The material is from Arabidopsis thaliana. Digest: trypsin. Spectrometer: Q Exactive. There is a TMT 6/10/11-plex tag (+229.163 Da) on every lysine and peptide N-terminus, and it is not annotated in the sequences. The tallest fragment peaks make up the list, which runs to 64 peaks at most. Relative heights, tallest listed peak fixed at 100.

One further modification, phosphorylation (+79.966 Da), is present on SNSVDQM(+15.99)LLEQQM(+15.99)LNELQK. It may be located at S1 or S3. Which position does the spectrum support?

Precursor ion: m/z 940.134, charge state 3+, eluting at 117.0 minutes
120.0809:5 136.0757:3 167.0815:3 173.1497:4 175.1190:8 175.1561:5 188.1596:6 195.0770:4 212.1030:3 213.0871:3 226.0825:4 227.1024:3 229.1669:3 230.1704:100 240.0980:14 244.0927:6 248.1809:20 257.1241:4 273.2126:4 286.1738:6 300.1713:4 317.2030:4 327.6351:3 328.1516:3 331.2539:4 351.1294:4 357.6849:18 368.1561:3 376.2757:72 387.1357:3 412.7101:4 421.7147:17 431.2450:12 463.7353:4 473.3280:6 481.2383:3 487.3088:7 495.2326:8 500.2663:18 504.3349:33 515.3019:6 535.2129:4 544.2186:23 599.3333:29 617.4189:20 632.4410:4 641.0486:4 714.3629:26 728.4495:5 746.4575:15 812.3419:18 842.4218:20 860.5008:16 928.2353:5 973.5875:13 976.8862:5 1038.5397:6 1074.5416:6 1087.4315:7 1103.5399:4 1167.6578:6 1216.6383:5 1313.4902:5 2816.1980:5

For b1 at 317.2030 and b2 at 431.2450, S3 gives a match and placement on S1 gives none. The modification is located at S3, i.e. SNS(+79.97)VDQM(+15.99)LLEQQM(+15.99)LNELQK.

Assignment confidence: very strong
Matched peaks: 230.1704 cleaved tag, 244.0927 int DQ, 257.1241 int QQ, 317.2030 b1, 376.2757 y1, 431.2450 b2, 487.3088 y2-NH3, 500.2663 b3-H3PO4, 504.3349 y2, 599.3333 b4-H3PO4, 617.4189 y3, 714.3629 b5-H3PO4, 728.4495 y4-H2O, 746.4575 y4, 812.3419 b5, 842.4218 b6-H3PO4, 860.5008 y5, 973.5875 y6, 1087.4315 b7